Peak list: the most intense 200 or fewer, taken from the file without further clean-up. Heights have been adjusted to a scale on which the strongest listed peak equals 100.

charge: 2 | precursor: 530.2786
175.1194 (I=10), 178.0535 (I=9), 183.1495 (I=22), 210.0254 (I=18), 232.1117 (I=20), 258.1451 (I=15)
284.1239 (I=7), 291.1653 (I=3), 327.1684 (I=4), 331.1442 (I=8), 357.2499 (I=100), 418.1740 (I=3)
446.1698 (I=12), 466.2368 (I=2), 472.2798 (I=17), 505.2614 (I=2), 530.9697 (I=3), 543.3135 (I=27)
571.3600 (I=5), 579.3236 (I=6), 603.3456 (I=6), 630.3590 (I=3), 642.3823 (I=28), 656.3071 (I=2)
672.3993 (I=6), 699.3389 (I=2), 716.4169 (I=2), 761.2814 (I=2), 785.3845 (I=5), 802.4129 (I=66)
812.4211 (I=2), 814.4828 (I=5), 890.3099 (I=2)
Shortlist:
#1 SGIC(+57.02)VADPIK, probability 99%
Modified residues: carbamidomethylation on C4
Molecular formula: C45H78N12O15S
Calculated monoisotopic mass: 1058.5430 Da
Precursor error: -0.4 ppm
Intensity explained: 68%
Observed mass: 1058.543 Da
Annotated peaks: {"258.1451": "b3", "284.1239": "int ADP", "331.1442": "int GIC(+57.02)", "357.2499": "y3", "418.1740": "b4", "446.1698": "int C(+57.02)VAD", "472.2798": "y4", "543.3135": "y5", "642.3823": "y6", "785.3845": "y7-NH3", "802.4129": "y7"}

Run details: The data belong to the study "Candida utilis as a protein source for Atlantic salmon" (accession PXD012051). Source organism: Salmo salar. The sample: material: blood plasma. Proteolytic enzyme: trypsin. For these measurements the instrument was Q Exactive.